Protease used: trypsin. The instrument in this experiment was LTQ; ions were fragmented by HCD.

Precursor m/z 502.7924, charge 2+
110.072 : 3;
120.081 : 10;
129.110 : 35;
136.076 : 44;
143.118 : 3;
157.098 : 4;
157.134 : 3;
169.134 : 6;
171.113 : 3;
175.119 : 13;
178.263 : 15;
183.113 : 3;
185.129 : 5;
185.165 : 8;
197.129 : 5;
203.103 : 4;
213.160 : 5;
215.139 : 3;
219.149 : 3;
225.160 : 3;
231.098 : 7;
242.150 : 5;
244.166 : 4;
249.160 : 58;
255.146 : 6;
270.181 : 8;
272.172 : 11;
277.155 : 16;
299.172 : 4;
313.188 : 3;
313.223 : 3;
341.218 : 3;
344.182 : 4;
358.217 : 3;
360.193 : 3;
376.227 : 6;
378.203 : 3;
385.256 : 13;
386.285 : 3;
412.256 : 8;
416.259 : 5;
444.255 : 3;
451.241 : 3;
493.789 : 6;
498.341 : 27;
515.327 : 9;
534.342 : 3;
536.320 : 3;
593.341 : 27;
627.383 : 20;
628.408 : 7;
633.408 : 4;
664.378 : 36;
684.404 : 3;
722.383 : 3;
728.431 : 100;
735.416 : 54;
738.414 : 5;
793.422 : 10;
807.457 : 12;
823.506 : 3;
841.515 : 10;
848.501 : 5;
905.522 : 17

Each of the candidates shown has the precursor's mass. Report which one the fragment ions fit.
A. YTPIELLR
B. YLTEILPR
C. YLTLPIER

Best fit: B

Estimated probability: 0.99
Fragment ions:
| m/z | ion |
|---|---|
| 175.119 | y1 |
| 272.172 | y2 |
| 385.256 | y3 |
| 498.341 | y4 |
| 627.383 | y5 |
| 728.431 | y6 |
| 841.515 | y7 |
| 277.155 | b2 |
| 378.203 | b3 |
| 255.146 | y2-NH3 |
| 823.506 | y7-H2O |
| 412.256 | y7-H2O^2+ |
| 360.193 | b3-H2O |
| 249.160 | a2 |
| 493.789 | parent-H2O^2+ |
| 197.129 | int. LT-H2O |
| 203.103 | int. TE-CO |
| 215.139 | int. LT |
| 231.098 | int. TE |
| 344.182 | int. LTE |
| 136.076 | imm(Y) |